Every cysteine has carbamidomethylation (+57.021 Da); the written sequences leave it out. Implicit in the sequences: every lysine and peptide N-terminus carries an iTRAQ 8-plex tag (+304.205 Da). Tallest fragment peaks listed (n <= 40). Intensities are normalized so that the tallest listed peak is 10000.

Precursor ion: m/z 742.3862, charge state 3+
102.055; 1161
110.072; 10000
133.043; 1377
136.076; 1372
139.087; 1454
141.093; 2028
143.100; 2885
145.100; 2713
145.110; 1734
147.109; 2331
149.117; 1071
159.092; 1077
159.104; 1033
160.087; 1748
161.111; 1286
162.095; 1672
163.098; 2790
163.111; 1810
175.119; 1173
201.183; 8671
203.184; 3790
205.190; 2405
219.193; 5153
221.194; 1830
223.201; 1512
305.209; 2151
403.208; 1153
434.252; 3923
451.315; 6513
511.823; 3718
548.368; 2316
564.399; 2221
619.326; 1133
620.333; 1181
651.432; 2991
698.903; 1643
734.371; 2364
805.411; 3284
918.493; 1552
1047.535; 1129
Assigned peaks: y1 451.315; y2 564.399; y3 651.432; b1 434.252; b2 620.333; b3 734.371; b4 805.411; b5 918.493; b6 1047.535; immonium E 102.055; immonium H 110.072; immonium C(cam) 133.043; immonium W 159.092; intact tag 305.209
Peptide call: EWNALETECHSLK
Confidence in the match: near certain
Alternatives: none close
Mods: only the fixed ones; Mass error: -1.8 ppm; Share of listed intensity explained: 40%; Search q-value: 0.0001; Precursor neutral mass: 2224.137 Da; Residues whose order the peaks leave open: T7-H10

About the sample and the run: Taxon: Homo sapiens. Sample details: material: uterosacral ligament connective tissue. Proteolysis: trypsin. MS/MS acquired on Q Exactive.